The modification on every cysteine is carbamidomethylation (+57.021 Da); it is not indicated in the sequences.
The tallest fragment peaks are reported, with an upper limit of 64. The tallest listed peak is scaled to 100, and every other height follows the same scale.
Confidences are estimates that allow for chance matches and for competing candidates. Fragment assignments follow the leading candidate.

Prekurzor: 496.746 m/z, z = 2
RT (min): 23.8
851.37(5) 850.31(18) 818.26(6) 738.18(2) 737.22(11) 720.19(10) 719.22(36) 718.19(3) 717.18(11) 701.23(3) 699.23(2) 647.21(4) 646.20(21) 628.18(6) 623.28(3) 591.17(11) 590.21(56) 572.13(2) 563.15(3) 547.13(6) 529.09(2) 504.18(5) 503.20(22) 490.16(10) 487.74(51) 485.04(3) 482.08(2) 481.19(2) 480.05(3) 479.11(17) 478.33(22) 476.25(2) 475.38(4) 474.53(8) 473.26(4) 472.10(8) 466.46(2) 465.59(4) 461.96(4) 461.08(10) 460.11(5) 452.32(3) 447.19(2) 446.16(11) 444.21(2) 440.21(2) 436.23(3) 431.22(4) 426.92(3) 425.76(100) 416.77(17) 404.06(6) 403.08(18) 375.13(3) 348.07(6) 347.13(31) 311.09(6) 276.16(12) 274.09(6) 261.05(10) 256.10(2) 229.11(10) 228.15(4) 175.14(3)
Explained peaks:
175.14 → y1
256.10 → b3-H2O
274.09 → b3
276.16 → y2
347.13 → y3
375.13 → a4
403.08 → b4
404.06 → b4 13C
416.77 → y8-H2O++
425.76 → y8++
446.16 → y4
447.19 → y4 13C
461.08 → y9++
472.10 → b5-H2O
487.74 → precursor-H2O++
490.16 → b5
503.20 → y5
504.18 → y5 13C
529.09 → b6-H2O
547.13 → b6
590.21 → y6
591.17 → y6 13C
628.18 → b7-H2O
646.20 → b7
647.21 → b7 13C
699.23 → b8-H2O
701.23 → y7-H2O
717.18 → b8
718.19 → b8 13C
719.22 → y7
720.19 → y7 13C
818.26 → b9
850.31 → y8
851.37 → y8 13C
Peptide call: AAMESGVATR (very high)
PTMs: none
Elemental formula: C39H69N13O15S
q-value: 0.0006
Protein's organism: Escherichia coli
Observed mass: 991.477 Da
Stretches of unproven order: none

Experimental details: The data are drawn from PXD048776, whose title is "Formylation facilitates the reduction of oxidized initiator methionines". In terms of species, the sample is from Escherichia coli. The sample: method: C18 nanoLC, Orbitrap Fusion Lumos, positive mode, DDA CID. Digestion enzyme: trypsin. Fragmented using CID. MS2 resolution: low (0.5 m/z tolerance).